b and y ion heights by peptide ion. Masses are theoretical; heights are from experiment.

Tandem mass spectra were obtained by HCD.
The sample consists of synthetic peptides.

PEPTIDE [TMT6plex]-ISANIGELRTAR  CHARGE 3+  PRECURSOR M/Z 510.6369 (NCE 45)
[1187.65]=0.030 <y11>
[1100.62]=0.030 <y10>
[1029.58]=0.020 <y9>
[1027.60]=0.020 <b8>
[915.54]=0.060 <y8>
[914.51]=0.090 <b7>
[802.45]=0.090 <y7>
[745.43]=0.010 <y6>
[678.40]=0.030 <b11++>
[642.88]=0.010 <b10++>
[615.37]=1.000 <b4>
[594.33]=0.170 <y11++>
[592.35]=0.030 <b9++>
[550.81]=0.050 <y10++>
[515.29]=0.040 <y9++>
[503.30]=0.020 <y4>
[501.32]=0.720 <b3>
[458.27]=0.050 <y8++>
[430.29]=0.720 <b2>
[401.73]=0.040 <y7++>
[347.20]=0.330 <y3>
[343.25]=0.440 <b1>
[308.70]=0.450 <y5++>
[252.16]=0.030 <y4++>
[246.16]=0.150 <y2>
[175.12]=0.710 <y1>

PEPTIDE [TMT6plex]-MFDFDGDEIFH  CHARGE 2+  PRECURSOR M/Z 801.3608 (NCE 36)
[1446.64]=0.030 <b10>
[1299.58]=0.090 <b9>
[1186.49]=0.430 <b8>
[1057.45]=0.340 <b7>
[942.42]=0.040 <b6>
[885.40]=0.230 <b5>
[770.37]=0.100 <b4>
[717.32]=0.020 <y6>
[623.31]=0.360 <b3>
[545.27]=0.010 <y4>
[508.28]=0.080 <b2>
[416.23]=0.020 <y3>
[361.21]=0.130 <b1>
[303.15]=0.370 <y2>
[156.08]=1.000 <y1>

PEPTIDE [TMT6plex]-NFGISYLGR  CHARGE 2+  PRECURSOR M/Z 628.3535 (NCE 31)
[1081.59]=0.494 <b8>
[1024.57]=0.563 <b7>
[912.49]=1.000 <y8>
[911.48]=0.954 <b6>
[765.43]=0.747 <y7>
[748.42]=0.965 <b5>
[708.40]=0.080 <y6>
[661.39]=0.621 <b4>
[595.32]=0.264 <y5>
[548.30]=0.368 <b3>
[508.29]=0.103 <y4>
[491.28]=0.379 <b2>
[345.22]=0.149 <y3>
[344.21]=0.816 <b1>
[232.14]=0.172 <y2>
[175.12]=0.851 <y1>

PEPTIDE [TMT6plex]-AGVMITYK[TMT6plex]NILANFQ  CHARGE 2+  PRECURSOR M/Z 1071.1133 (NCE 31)
[1549.92]=0.050 <b10>
[1436.83]=0.050 <b9>
[1339.76]=0.110 <y9>
[1322.79]=0.080 <b8>
[1176.69]=0.100 <y8>
[998.08]=0.550 <b14++>
[965.53]=0.090 <b7>
[924.54]=1.000 <b13++>
[867.52]=0.790 <b12++>
[832.00]=0.960 <b11++>
[802.47]=0.160 <b6>
[775.46]=0.750 <b10++>
[718.92]=0.360 <b9++>
[701.42]=0.040 <b5>
[661.90]=0.130 <b8++>
[592.31]=0.030 <y5>
[479.22]=0.030 <y4>
[457.30]=0.030 <b3>
[408.19]=0.050 <y3>
[294.14]=0.090 <y2>
[147.08]=0.050 <y1>

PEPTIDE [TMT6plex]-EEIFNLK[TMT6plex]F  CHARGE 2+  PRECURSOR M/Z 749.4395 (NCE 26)
[1139.67]=0.260 <y7>
[1010.62]=0.310 <y6>
[975.53]=0.210 <b6>
[897.54]=0.380 <y5>
[862.45]=0.170 <b5>
[748.41]=0.250 <b4>
[666.90]=1.000 <b7++>
[636.43]=0.110 <y3>
[601.34]=0.280 <b3>
[523.34]=0.200 <y2>
[488.26]=0.300 <b2>
[359.21]=0.200 <b1>

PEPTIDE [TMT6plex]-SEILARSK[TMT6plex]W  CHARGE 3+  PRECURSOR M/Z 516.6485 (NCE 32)
[743.45]=0.216 <b5>
[672.41]=0.648 <b4>
[649.39]=0.784 <y3>
[616.37]=0.189 <y8++>
[562.36]=0.324 <y2>
[559.33]=1.000 <b3>
[551.85]=0.595 <y7++>
[495.31]=0.081 <y6++>
[493.80]=0.054 <b7++>
[450.28]=0.351 <b6++>
[446.24]=0.541 <b2>
[438.77]=0.081 <y5++>
[403.25]=0.054 <y4++>
[317.20]=0.081 <b1>
[205.10]=0.081 <y1>

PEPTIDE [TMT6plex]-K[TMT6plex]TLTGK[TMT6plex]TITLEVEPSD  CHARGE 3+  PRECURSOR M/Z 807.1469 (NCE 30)
[1051.66]=0.390 <b13++>
[987.13]=0.130 <b12++>
[937.60]=0.220 <b11++>
[873.08]=0.050 <b10++>
[816.54]=0.050 <b9++>
[766.01]=0.050 <b8++>
[709.47]=0.030 <b7++>
[658.95]=0.020 <b6++>
[587.43]=0.010 <b1>
[447.17]=0.040 <y4>
[401.28]=0.020 <b3++>
[318.13]=1.000 <y3>
[221.08]=0.210 <y2>

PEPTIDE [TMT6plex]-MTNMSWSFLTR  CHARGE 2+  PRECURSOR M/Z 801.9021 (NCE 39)
[1327.64]=0.050 <b9>
[1242.59]=0.480 <y10>
[1214.55]=0.180 <b8>
[1141.55]=0.230 <y9>
[1067.49]=0.410 <b7>
[1027.50]=0.240 <y8>
[980.45]=0.190 <b6>
[896.46]=0.270 <y7>
[809.43]=0.200 <y6>
[794.37]=0.730 <b5>
[707.34]=0.480 <b4>
[623.35]=0.190 <y5>
[576.30]=0.590 <b3>
[536.32]=0.120 <y4>
[462.26]=0.270 <b2>
[389.25]=0.130 <y3>
[361.21]=0.670 <b1>
[276.17]=0.160 <y2>
[175.12]=1.000 <y1>

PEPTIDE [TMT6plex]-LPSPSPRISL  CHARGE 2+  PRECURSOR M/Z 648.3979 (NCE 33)
[953.54]=0.960 <y9>
[856.49]=0.030 <y8>
[769.46]=0.070 <y7>
[711.42]=0.110 <b5>
[585.37]=0.030 <y5>
[582.85]=0.040 <b9++>
[539.33]=0.030 <b8++>
[527.34]=0.070 <b3>
[482.79]=0.130 <b7++>
[477.27]=0.030 <y9++>
[440.31]=0.010 <b2>
[385.23]=0.020 <y7++>
[343.25]=1.000 <b1>
[219.13]=0.030 <y2>

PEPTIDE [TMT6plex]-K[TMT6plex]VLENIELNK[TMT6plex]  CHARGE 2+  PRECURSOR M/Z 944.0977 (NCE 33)
[1511.92]=0.190 <b9>
[1300.77]=0.390 <y9>
[1284.79]=0.510 <b7>
[1201.70]=0.340 <y8>
[1155.75]=0.250 <b6>
[1088.61]=0.260 <y7>
[1042.67]=0.340 <b5>
[959.57]=0.430 <y6>
[928.62]=0.390 <b4>
[845.53]=0.110 <y5>
[799.58]=0.350 <b3>
[732.45]=0.410 <y4>
[699.44]=0.120 <b8++>
[686.50]=0.480 <b2>
[642.90]=0.240 <b7++>
[603.40]=0.820 <y3>
[587.43]=0.850 <b1>
[490.32]=0.580 <y2>
[376.28]=1.000 <y1>

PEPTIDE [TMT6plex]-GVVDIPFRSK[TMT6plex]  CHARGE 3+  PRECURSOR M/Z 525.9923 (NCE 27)
[713.44]=0.010 <b5>
[600.36]=0.320 <b4>
[488.81]=1.000 <y6++>
[463.31]=0.010 <y2>
[432.27]=0.020 <y5++>